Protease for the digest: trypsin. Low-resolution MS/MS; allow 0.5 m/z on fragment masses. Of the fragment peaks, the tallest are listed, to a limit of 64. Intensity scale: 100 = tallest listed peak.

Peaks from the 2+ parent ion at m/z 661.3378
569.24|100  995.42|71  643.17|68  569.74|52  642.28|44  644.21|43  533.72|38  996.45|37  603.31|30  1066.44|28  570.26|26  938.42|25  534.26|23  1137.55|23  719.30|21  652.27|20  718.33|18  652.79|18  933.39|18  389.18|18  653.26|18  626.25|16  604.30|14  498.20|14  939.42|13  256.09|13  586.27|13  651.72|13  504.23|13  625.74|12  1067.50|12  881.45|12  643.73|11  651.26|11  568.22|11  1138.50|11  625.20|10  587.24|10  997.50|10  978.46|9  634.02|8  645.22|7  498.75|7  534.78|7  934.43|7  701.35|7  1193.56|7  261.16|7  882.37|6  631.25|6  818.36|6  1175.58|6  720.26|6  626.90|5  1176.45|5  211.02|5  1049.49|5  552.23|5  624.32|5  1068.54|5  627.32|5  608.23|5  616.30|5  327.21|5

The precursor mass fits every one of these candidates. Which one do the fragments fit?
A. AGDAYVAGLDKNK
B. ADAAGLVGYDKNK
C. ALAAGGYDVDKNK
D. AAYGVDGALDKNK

C, namely ALAAGGYDVDKNK. Matching the b and y ions to the spectrum gives 8 for A, 8 for B, 20 for C and 8 for D.

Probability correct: 0.99
Fragment assignments: y(2)+ at 261.16; y(3)+ at 389.18; y(4)+ at 504.23; y(5)+ at 603.31; y(6)+ at 718.33; y(7)+ at 881.45; y(8)+ at 938.42; y(9)+ at 995.42; y(9)++ at 498.20; y(10)+ at 1066.44; y(10)++ at 533.72; y(11)+ at 1137.55; y(11)++ at 569.24; y(12)++ at 626.25; b(3)+ at 256.09; b(4)+ at 327.21; b(7)+ at 604.30; b(8)+ at 719.30; b(9)+ at 818.36; b(10)+ at 933.39; b(12)+ at 1175.58; y(9)-NH3+ at 978.46; y(10)-NH3+ at 1049.49; b(7)-H2O+ or y(5)-NH3+ at 586.27; parent-H2O++ at 652.27; b(8)+ M+1 at 720.26; y(7)+ M+1 at 882.37; b(10)+ M+1 at 934.43; y(8)+ M+1 at 939.42; y(9)+ M+1 at 996.45; y(10)+ M+1 at 1067.50; y(11)+ M+1 at 1138.50; b(12)+ M+1 at 1176.45